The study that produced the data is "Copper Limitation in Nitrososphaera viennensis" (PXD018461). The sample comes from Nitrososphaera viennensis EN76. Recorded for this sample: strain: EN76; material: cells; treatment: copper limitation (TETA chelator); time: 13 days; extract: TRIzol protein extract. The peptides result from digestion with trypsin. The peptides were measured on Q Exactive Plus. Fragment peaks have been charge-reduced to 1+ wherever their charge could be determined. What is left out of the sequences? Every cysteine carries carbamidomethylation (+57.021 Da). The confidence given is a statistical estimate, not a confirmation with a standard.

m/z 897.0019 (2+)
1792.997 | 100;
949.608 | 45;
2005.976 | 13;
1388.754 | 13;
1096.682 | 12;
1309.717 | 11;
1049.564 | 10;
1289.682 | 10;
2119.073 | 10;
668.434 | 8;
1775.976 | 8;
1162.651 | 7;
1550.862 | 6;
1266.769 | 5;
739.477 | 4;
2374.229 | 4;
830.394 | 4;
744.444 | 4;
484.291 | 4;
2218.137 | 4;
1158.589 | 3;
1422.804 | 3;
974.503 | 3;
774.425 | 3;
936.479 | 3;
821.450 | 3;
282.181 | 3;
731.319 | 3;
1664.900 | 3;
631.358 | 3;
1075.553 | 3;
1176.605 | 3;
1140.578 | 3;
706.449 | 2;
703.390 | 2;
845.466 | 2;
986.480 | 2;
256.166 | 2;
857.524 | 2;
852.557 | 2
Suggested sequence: KNGALFILDEIVTGFR [near certain]
Mods: none; Molecular formula: C83H133N21O23; Theoretical neutral mass: 1791.9883 Da; Error: +0.5 ppm; Matched intensity: 48%; Cleavages seen: 8 of 15; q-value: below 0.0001; Stretches of unproven order: G3-A4, E10-R16
Fragment ions: 484.291 [b5], 631.358 [b6], 703.390 [y12-NH3++], 744.444 [b7], 821.450 [y7], 857.524 [b8], 936.479 [y8], 1049.564 [y9], 1162.651 [y10], 1309.717 [y11], 1422.804 [y12], 1550.862 [y14], 1664.900 [y15], 1792.997 [p]